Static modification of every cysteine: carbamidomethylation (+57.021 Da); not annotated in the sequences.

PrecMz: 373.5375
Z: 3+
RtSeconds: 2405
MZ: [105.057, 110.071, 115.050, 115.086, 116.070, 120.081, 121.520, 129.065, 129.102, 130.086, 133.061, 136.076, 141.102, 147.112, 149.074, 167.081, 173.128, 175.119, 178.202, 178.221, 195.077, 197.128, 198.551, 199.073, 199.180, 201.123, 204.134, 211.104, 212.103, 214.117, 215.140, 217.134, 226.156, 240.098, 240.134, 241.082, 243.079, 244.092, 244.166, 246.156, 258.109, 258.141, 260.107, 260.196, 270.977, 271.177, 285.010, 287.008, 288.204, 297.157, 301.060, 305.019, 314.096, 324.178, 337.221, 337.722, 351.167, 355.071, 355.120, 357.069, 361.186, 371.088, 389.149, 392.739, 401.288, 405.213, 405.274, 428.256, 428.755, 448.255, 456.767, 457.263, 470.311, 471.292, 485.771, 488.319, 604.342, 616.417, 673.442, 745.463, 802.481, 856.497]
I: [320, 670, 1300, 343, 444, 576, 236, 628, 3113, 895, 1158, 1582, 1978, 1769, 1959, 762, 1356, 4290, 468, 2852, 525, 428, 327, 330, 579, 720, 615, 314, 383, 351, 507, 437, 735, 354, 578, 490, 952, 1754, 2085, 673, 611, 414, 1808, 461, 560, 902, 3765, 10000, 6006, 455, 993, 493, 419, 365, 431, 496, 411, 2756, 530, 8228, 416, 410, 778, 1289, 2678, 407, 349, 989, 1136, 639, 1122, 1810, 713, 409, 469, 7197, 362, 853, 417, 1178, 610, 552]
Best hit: MQEK(+114.04)SILR
Estimated probability: 99%
Mods: a diglycine remnant of ubiquitin on K4
Molecular formula: C46H83N15O15S
Precursor mass error: -0.6 ppm
Bond coverage: 6 of 7
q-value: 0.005
Protein match: Sodium/myo-inositol cotransporter (SLC5A3, P53794)
Residues: 567-574
Measured neutral mass: 1117.591 Da
Explained peaks: {"y1": 175.119, "b2-NH3": 243.079, "b2": 260.107, "y2-NH3": 271.177, "y2": 288.204, "b3": 389.149, "y3": 401.288, "y4-H2O": 470.311, "y4-NH3": 471.292, "y7-NH3++": 485.771, "y4": 488.319}

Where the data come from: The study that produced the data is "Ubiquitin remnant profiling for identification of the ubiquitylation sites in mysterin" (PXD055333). The sample was obtained from Homo sapiens. The enzyme used for digestion was trypsin. MS/MS on Orbitrap Fusion Lumos, fragmentation by HCD.